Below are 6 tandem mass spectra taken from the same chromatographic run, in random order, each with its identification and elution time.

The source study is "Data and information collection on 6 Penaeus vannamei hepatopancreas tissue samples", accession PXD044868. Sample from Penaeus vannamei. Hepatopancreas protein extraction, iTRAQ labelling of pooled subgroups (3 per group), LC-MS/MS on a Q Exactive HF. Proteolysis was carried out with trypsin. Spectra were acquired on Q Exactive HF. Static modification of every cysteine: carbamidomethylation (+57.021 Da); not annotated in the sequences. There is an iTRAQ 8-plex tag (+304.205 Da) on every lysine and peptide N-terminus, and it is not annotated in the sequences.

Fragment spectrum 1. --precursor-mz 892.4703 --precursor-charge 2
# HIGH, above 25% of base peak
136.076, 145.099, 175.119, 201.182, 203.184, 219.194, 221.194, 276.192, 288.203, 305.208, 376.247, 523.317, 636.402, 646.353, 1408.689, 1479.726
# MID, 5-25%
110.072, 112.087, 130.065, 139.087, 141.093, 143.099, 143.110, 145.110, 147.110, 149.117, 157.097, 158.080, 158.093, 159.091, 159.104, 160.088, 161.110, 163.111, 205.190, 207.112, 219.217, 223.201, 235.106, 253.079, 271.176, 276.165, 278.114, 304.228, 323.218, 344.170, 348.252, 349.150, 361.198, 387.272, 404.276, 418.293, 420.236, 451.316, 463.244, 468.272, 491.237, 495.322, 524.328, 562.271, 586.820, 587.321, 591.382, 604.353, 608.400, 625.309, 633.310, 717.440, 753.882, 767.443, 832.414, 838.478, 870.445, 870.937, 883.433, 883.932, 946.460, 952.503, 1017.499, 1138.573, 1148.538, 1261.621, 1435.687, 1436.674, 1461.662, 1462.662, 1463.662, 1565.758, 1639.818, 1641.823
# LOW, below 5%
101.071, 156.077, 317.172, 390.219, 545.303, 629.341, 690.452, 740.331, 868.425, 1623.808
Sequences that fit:
1. AFLMANADTQELR, 99%
What each peak is: Q immonium (101.071) | R-NH3 immonium (112.087) | y1-NH3 (158.093) | y1 (175.119) | y2-NH3 (271.176) | y2 (288.203) | a1 (348.252) | b1 (376.247) | a2 (495.322) | b2 (523.317) | y4 (545.303) | b3 (636.402) | y5 (646.353) | b4 (767.443) | y7 (832.414) | b5 (838.478) | y8 (946.460) | y9 (1017.499) | y10 (1148.538) | y11 (1261.621) | y12 (1408.689)
RT (min): 44.8

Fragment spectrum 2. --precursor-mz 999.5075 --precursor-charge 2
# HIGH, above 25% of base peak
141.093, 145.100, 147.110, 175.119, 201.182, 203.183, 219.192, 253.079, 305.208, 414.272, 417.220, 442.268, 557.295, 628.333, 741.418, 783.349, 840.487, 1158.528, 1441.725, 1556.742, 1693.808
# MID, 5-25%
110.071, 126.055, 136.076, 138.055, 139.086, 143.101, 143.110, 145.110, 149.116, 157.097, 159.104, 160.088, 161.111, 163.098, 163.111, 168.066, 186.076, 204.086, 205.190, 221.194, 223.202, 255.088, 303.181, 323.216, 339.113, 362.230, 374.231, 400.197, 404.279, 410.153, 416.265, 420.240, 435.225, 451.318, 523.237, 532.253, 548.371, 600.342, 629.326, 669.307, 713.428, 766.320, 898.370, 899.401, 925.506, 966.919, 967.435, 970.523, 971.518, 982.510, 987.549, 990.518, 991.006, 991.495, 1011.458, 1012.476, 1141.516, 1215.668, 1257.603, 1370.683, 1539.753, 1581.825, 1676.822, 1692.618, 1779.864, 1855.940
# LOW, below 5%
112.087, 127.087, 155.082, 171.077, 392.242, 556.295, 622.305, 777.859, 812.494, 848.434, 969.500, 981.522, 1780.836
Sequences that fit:
1. HDALVFIDNHDNQR, 99%
What each peak is: H immonium (110.071) | R-NH3 immonium (112.087) | y1 (175.119) | y2 (303.181) | y3-NH3 (400.197) | a1 (414.272) | y3 (417.220) | b1 (442.268) | y4 (532.253) | b2 (557.295) | a3 (600.342) | b3 (628.333) | y5 (669.307) | a4 (713.428) | b4 (741.418) | y6-NH3 (766.320) | y6 (783.349) | a5 (812.494) | b5 (840.487) | b12²⁺ (848.434) | y7 (898.370) | b6 (987.549) | p-H2O²⁺ (990.518) | p-NH3²⁺ (991.006) | y8 (1011.458) | y9-NH3 (1141.516) | y9 (1158.528) | b8 (1215.668) | y10 (1257.603) | y11 (1370.683) | y12 (1441.725) | y13 (1556.742)
RT (min): 33.9

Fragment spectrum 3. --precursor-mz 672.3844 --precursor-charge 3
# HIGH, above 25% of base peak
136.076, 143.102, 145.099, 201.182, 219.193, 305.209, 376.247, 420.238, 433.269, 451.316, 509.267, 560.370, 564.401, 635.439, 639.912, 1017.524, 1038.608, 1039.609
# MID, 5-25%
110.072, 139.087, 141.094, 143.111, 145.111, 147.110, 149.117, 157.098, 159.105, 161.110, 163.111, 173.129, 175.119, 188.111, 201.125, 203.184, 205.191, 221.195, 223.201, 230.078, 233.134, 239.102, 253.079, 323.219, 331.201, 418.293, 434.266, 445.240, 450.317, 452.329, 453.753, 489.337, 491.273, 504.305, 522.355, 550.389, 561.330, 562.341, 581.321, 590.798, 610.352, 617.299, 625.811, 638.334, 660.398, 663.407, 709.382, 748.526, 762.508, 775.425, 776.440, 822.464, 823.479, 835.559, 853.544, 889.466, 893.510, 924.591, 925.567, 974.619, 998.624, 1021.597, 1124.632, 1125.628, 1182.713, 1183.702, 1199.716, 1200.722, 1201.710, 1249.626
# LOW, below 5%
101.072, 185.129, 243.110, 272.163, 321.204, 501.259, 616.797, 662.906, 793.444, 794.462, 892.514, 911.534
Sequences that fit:
1. QAGVDNQYSLAIK, 99%
What each peak is: Q immonium (101.072) | Y immonium (136.076) | b1 (433.269) | y1 (451.316) | b2 (504.305) | b3 (561.330) | y2 (564.401) | y3 (635.439) | b4 (660.398) | y4 (748.526) | b5 (775.425) | y5 (835.559) | b6 (889.466) | y6 (998.624) | b7 (1017.524) | b9-H2O (1249.626)
RT (min): 36.1

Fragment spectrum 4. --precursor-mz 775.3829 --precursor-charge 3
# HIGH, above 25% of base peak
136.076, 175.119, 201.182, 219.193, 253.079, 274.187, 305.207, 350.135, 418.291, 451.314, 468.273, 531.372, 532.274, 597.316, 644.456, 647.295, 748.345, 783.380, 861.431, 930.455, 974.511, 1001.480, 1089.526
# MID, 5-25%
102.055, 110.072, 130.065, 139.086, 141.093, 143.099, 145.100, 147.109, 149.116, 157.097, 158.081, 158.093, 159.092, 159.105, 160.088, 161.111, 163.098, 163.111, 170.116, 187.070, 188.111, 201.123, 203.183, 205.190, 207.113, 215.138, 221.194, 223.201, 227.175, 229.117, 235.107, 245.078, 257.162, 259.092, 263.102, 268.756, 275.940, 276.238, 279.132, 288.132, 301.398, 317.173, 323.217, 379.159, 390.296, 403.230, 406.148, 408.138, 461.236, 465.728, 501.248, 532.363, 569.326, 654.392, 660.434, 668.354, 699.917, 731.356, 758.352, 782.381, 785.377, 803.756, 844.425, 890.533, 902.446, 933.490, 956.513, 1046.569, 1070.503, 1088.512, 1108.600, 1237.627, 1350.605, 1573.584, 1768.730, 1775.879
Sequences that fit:
1. YEADFASFDILTDEEVR, 99%
What each peak is: E immonium (102.055) | Y immonium (136.076) | y1-NH3 (158.093) | y1 (175.119) | int. AD (187.070) | int. DI-CO (201.123) | int. SF-CO (207.113) | int. LT (215.138) | int. IL (227.175) | int. DI (229.117) | int. SF (235.107) | int. DE (245.078) | y2-NH3 (257.162) | int. EE (259.092) | int. DF (263.102) | y2 (274.187) | int. SFD (350.135) | y3 (403.230) | b1 (468.273) | y4 (532.274) | a2 (569.326) | b2 (597.316) | y5 (647.295) | b3 (668.354) | y6 (748.345) | b4 (783.380) | y7 (861.431) | b5 (930.455) | y8-H2O (956.513) | y8 (974.511) | b6 (1001.480) | b7-H2O (1070.503) | b7 (1088.512) | y9 (1089.526) | b9 (1350.605)
RT (min): 55.1

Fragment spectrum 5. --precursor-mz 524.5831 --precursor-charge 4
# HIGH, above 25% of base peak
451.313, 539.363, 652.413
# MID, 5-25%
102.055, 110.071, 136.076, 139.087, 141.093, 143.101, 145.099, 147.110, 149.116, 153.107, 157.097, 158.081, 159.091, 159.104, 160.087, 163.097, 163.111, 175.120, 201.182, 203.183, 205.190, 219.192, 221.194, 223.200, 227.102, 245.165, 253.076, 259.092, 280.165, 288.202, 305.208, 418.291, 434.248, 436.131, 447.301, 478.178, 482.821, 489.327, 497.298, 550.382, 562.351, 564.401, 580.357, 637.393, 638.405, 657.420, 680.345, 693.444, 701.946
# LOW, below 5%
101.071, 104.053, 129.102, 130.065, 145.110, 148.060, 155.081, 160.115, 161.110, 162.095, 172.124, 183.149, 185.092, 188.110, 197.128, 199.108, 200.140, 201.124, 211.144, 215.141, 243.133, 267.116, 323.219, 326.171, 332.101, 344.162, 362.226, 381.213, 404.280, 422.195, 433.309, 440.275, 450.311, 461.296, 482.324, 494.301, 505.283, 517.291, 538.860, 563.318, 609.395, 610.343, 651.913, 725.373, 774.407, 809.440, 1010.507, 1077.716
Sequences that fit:
1. KGVALPEVLEK, 99%
What each peak is: E immonium (102.055) | int. PEV (326.171) | y1-H2O (433.309) | b3²⁺ (447.301) | y1 (451.313) | b4²⁺ (482.821) | b5²⁺ (539.363) | y2-H2O (562.351) | y2 (580.357) | b7²⁺ (652.413) | y3 (693.444) | b8²⁺ (701.946) | b5 (1077.716)
RT (min): 39.7

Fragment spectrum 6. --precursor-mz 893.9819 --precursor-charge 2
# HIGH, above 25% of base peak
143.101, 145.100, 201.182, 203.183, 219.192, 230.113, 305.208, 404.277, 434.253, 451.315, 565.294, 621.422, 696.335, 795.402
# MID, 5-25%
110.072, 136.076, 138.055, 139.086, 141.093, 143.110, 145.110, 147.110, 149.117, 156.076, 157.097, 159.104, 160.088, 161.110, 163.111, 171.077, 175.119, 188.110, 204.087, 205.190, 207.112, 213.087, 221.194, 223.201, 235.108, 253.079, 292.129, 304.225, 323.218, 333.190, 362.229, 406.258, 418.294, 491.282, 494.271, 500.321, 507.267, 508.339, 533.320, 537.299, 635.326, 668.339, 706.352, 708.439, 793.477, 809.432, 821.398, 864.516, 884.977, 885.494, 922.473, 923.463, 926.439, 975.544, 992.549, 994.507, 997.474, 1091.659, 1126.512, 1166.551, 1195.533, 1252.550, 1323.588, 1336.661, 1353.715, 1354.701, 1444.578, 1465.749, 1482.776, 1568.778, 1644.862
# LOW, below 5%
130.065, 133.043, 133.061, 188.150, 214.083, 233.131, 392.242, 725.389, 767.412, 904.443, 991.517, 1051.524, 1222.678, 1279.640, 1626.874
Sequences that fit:
1. EMMVQAGDLGK, 99%
What each peak is: a1 (406.258) | b1 (434.253) | y1 (451.315) | y2 (508.339) | a2 (537.299) | b2 (565.294) | y3 (621.422) | a3 (668.339) | b3 (696.335) | a4 (767.412) | y5 (793.477) | b4 (795.402) | y6 (864.516) | p-H2O²⁺ (884.977) | b5 (923.463) | y7-NH3 (975.544) | y7 (992.549) | b6 (994.507) | b7 (1051.524) | b8 (1166.551) | y9 (1222.678) | b9 (1279.640) | b10 (1336.661) | y10 (1353.715)
RT (min): 37.9